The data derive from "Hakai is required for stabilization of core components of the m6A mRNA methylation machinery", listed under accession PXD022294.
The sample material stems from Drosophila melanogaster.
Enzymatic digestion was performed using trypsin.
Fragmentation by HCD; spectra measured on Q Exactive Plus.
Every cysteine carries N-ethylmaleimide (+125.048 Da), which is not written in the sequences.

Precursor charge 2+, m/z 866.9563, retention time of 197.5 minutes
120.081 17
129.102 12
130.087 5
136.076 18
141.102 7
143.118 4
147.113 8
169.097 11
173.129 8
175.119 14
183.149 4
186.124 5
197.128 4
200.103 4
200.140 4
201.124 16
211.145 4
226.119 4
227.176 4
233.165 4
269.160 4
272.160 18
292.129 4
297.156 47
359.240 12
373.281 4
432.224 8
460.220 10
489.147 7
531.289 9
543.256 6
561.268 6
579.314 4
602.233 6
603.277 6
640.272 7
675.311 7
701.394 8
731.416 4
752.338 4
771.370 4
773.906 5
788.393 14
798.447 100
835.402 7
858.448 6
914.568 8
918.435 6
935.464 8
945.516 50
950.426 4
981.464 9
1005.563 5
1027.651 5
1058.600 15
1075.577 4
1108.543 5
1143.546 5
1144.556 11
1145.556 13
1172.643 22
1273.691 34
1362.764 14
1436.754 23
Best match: PAQYTNLFPGLGDALR 0.99
PTMs: none; Monoisotopic mass: 1731.8944 Da; Share of listed intensity explained: 67%; Bonds covered: 11 of 15; Protein: Coatomer subunit beta' (beta'COP, O62621); Location: 793-808; Cleavage: one end was not made by the enzyme; Order not shown by the fragments: P1-A2, G10-L11, G12-D13, A14-L15
Fragment matches:
y1	175.119
y3	359.240
y5	531.289
y7	701.394
y8	798.447
y9	945.516
y10	1058.600
y11	1172.643
y12	1273.691
y13	1436.754
b2	169.097
b3	297.156
b4	460.220
b5	561.268
b6	675.311
b7	788.393
b8	935.464
y14-H2O++	773.906
b5-H2O	543.256
b7-NH3	771.370
b8-NH3	918.435
a2	141.102
a3	269.160
a4	432.224
precursor-NH3++	858.448
int AQ	200.103
int QY	292.129
immonium F	120.081
immonium Y	136.076